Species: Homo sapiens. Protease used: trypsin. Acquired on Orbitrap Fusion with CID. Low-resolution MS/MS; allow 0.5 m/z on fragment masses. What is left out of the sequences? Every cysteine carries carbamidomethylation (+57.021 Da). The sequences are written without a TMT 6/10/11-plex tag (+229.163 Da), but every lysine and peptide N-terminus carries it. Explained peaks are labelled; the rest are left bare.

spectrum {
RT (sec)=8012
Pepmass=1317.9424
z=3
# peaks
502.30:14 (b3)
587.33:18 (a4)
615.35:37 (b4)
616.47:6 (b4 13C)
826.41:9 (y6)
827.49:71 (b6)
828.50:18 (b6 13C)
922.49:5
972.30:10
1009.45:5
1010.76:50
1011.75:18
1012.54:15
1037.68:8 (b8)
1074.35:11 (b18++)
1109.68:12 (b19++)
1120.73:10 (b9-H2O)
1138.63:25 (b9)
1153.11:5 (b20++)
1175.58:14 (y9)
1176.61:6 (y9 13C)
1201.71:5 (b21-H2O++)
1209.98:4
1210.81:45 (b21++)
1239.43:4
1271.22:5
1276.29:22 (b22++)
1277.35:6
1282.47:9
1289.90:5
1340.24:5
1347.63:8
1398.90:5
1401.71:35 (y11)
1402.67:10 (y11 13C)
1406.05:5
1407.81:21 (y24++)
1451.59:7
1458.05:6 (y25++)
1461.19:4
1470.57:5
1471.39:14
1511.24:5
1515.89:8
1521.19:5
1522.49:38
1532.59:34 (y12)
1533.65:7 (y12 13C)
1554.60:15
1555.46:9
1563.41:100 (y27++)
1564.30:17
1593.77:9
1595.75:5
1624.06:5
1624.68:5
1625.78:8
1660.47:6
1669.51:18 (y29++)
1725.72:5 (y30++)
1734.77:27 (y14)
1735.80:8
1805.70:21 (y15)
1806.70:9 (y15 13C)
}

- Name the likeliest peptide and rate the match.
  SANIPDPLTPSESTQELHASDMPEYSVTNEFCR
Match confidence: high, 99%

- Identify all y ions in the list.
  y6, y9, y11, y12, y14, y15, y24, y25, y27, y29 and y30.